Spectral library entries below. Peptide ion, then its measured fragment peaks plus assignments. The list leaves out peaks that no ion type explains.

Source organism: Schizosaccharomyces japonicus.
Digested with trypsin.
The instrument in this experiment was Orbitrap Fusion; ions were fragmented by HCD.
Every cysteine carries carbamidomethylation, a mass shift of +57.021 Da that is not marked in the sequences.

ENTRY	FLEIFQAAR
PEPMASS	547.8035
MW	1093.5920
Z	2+
mz=120.080 abundance=22.0 assignment=F immonium
mz=233.165 abundance=33.9 assignment=a2
mz=261.159 abundance=21.1 assignment=b2
mz=445.253 abundance=19.0 assignment=y4
mz=592.321 abundance=45.5 assignment=y5
mz=705.406 abundance=39.7 assignment=y6
mz=834.448 abundance=100.0 assignment=y7
mz=947.531 abundance=13.6 assignment=y8
Confidence: 99%